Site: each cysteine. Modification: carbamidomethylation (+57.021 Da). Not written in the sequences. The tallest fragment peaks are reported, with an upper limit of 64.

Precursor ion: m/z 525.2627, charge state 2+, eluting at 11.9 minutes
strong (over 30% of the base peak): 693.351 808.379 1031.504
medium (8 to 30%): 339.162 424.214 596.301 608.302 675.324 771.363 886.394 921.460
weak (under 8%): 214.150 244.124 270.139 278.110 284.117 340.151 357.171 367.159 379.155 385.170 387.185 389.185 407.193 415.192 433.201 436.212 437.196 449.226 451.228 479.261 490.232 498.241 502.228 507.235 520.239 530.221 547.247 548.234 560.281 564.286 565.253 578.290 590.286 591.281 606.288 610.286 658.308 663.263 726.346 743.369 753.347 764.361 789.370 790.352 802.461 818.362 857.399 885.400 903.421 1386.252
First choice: QLDPATYNK
Certainty: 99%
Error: -7.7 ppm; Cleavages seen: 7 of 8; Protein match: Mitochondrial phosphate carrier protein (PDIGIT_LOCUS9679, A0A9W4XT27); Position in protein: 65-73; Protein's organism: Periconia digitata; Observed mass: 1048.511 Da; Specificity: one end was not made by the enzyme
Assignments:
214.150,a2
244.124,y2-NH3
278.110,YN internal
339.162,b3-H2O
340.151,b3-NH3
357.171,b3
379.155,TYN internal
385.170,DPAT internal
407.193,y3-NH3
424.214,y3
436.212,b4-H2O
437.196,b4-NH3
547.247,PATYN internal
578.290,y5-H2O
596.301,y5
608.302,b6-H2O
693.351,y6
771.363,b7-H2O
789.370,b7
790.352,y7-H2O
808.379,y7
885.400,b8-H2O
886.394,b8-NH3
903.421,b8
921.460,y8

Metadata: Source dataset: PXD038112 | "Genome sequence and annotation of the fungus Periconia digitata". The sample material stems from Periconia digitata. Conditions of this sample: strain: Y3 (CNCM I-4278); material: mycelium. Protease used: trypsin. What were the spectra measured on? timsTOF Pro.